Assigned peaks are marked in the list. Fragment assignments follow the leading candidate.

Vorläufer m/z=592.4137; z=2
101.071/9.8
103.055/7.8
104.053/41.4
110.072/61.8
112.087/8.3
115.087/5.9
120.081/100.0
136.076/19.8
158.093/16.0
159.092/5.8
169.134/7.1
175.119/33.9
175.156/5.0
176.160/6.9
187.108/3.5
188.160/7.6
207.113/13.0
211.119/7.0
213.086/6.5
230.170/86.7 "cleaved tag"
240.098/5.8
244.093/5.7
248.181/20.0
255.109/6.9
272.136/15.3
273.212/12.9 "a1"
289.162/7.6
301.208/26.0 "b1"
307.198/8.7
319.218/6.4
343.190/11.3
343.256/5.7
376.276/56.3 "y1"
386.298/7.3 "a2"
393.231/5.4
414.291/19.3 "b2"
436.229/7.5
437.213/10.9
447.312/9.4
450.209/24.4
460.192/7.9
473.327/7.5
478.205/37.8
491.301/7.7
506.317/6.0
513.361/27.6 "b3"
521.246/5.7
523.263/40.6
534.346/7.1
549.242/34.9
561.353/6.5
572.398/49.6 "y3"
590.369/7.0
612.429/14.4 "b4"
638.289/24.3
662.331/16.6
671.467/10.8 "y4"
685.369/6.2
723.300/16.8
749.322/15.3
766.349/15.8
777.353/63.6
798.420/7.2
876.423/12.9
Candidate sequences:
* [+229.1629]-AIVVPVK[+229.1629], 95%
Modified residues: a TMT 6/10/11-plex tag on the N-terminus and a TMT 6/10/11-plex tag on K7
Monoisotopic mass: 1182.8106 Da
Precursor error: +1.9 ppm
Backbone bonds with an ion: 5 of 6
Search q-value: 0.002

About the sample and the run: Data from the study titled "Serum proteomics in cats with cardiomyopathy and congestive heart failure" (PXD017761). The origin of the sample is Felis catus. The sample: material: serum. Peptides were produced with trypsin as the protease. The spectra were recorded on Q Exactive.